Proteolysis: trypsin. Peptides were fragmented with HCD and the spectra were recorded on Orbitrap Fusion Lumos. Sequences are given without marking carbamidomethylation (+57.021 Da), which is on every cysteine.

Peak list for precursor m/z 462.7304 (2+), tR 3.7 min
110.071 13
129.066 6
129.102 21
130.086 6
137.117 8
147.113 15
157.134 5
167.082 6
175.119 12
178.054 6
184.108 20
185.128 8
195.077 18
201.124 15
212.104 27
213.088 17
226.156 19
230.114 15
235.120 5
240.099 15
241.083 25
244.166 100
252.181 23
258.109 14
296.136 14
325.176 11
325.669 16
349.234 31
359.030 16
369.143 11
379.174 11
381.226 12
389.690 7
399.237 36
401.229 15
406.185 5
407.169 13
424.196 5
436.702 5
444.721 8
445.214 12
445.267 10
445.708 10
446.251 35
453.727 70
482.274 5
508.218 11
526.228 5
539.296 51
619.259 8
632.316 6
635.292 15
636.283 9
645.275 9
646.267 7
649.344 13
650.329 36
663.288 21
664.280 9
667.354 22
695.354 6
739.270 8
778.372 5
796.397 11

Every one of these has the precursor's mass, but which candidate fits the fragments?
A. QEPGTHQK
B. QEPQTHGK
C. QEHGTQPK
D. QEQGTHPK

D, peptide QEQGTHPK.

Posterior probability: 99%
Labelled peaks: 147.113 is y1+, 244.166 is y2+, 381.226 is y3+, 482.274 is y4+, 539.296 is y5+, 667.354 is y6+, 796.397 is y7+, 258.109 is b2+, 129.102 is y1-H2O+, 130.086 is y1-NH3+, 226.156 is y2-H2O+, 649.344 is y6-H2O+, 650.329 is y6-NH3+, 325.176 is y6-H2O++, 325.669 is y6-NH3++, 240.099 is b2-H2O+, 241.083 is b2-NH3+, 369.143 is b3-NH3+, 526.228 is b5-H2O+, 663.288 is b6-H2O+, 230.114 is a2+, 453.727 is p-H2O++, 235.120 is internal HP, 296.136 is internal GTH, 424.196 is internal QGTH, 110.071 is imm H